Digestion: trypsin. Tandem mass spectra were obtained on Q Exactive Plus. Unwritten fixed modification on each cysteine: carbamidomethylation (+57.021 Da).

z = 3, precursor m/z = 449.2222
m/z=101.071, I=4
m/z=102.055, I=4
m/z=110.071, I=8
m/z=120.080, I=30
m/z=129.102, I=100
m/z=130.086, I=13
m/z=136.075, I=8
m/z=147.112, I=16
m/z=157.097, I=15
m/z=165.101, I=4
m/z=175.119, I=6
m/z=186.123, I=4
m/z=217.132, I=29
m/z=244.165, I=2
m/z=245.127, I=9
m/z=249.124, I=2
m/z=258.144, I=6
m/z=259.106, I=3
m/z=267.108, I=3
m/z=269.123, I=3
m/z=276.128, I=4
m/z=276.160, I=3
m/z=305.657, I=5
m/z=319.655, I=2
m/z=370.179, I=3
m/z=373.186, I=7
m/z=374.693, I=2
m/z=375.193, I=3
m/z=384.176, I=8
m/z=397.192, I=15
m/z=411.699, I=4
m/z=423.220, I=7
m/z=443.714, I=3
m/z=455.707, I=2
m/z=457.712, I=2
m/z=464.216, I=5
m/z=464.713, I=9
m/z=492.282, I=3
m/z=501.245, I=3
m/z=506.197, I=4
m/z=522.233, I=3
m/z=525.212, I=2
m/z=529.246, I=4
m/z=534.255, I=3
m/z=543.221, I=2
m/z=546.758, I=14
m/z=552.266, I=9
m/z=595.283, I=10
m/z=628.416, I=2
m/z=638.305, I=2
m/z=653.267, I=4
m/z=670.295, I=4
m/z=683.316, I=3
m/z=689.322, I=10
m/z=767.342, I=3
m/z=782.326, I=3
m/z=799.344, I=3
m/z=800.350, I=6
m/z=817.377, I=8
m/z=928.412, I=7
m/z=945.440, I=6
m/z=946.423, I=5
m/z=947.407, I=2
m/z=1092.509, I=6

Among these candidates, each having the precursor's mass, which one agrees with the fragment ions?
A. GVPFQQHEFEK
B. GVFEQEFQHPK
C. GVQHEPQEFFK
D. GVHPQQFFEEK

GVPFQQHEFEK, candidate A.

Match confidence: 0.99
Explained peaks: 147.11 -> y1, 423.22 -> y3, 552.27 -> y4, 689.32 -> y5, 817.38 -> y6, 945.44 -> y7, 1092.51 -> y8, 546.76 -> y8^2, 595.28 -> y9^2, 397.19 -> y9^3, 157.10 -> b2, 130.09 -> y1-NH3, 258.14 -> y2-H2O, 534.26 -> y4-H2O, 800.35 -> y6-NH3, 928.41 -> y7-NH3, 464.22 -> y7-H2O^2, 464.71 -> y7-NH3^2, 129.10 -> a2, 217.13 -> int PF-CO, 245.13 -> int PF, 267.11 -> int HE, 373.19 -> int PFQ, 501.25 -> int PFQQ, 543.22 -> int HEFE, 638.31 -> int PFQQH, 767.34 -> int PFQQHE, 101.07 -> imm(Q), 102.06 -> imm(E), 110.07 -> imm(H), 120.08 -> imm(F)